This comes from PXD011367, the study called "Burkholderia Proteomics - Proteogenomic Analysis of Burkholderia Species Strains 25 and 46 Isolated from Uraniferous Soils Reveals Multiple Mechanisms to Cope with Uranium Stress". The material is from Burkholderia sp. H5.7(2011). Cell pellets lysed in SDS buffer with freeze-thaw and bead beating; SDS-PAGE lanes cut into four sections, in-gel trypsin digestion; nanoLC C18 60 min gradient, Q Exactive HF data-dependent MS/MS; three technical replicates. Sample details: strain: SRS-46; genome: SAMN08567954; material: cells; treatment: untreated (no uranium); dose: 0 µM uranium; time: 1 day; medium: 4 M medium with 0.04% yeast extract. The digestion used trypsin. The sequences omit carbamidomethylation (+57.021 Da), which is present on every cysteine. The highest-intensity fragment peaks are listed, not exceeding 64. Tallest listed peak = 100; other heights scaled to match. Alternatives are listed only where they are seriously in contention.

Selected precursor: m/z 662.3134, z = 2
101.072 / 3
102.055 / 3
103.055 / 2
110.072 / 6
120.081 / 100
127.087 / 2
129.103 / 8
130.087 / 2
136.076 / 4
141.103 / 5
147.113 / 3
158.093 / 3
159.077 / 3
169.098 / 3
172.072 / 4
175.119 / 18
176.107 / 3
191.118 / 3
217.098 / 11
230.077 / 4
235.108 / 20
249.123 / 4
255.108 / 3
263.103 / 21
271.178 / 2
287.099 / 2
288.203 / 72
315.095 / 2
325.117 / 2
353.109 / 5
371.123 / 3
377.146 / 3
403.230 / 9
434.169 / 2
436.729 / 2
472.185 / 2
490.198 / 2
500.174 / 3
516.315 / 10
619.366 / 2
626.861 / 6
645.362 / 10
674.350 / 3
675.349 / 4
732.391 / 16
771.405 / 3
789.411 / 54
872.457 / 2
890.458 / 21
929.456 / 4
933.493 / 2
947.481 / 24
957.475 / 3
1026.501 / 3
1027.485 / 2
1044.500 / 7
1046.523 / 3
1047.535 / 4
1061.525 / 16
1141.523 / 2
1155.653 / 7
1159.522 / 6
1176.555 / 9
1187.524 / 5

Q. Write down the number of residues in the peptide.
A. It has 12 residues.

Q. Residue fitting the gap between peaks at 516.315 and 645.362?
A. gap=129.047; residue=glutamate (E); residue mass=129.043

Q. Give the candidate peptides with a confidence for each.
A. FDNGTGSELDLR
Certainty: 99%

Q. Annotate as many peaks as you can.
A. imm F = 120.081 | y2 = 288.203 | y7 = 789.411 | y9 = 947.481 | b2 = 263.103 | y8 = 890.458 | a2 = 235.108 | y1 = 175.119 | y6 = 732.391 | y10 = 1061.525 | y5 = 645.362 | y4 = 516.315 | y11 = 1176.555 | y3 = 403.230 | y10-NH3 = 1044.500 | y11-NH3 = 1159.522 | int. NG = 172.072 | int. DN = 230.077 | int. GT = 159.077 | b3 = 377.146 | y7-H2O = 771.405 | imm E = 102.055 | y1-NH3 = 158.093 | y8-H2O = 872.457 | y2-NH3 = 271.178 | y8-H2O(2+) = 436.729 | b4 = 434.169 | int. DNG = 287.099

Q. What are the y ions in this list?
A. y1, y2, y3, y4, y5, y6, y7, y8, y9, y10 and y11.

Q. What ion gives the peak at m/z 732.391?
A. m/z 732.391 is labelled y6, which refers to the last 6 residues (SELDLR), charge 1+.